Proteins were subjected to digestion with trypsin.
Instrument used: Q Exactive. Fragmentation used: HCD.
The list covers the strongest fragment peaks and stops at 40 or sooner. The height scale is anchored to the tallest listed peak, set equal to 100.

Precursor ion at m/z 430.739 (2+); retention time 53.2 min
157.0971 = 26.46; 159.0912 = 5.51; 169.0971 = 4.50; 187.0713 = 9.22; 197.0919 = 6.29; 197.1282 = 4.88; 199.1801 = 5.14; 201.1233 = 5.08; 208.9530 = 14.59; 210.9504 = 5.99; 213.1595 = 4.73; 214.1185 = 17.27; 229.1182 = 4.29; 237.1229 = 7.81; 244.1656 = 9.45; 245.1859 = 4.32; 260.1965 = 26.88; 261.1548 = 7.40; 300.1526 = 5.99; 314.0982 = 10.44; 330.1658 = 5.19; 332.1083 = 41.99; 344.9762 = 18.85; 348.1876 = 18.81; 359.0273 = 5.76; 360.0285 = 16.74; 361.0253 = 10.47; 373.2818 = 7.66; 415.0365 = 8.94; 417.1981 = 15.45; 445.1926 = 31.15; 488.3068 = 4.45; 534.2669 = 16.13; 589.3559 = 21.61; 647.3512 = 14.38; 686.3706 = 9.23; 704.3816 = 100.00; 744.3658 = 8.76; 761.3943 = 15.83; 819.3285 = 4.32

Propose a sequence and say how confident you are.
- GVDTDIIK (prob. 0.99)

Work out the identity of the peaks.
260.1965: y2
373.2818: y3
488.3068: y4
589.3559: y5
704.3816: y6
157.0971: b2
686.3706: y6-H2O
314.0982: internal DTD-H2O
330.1658: internal TDI
332.1083: internal DTD
445.1926: internal DTDI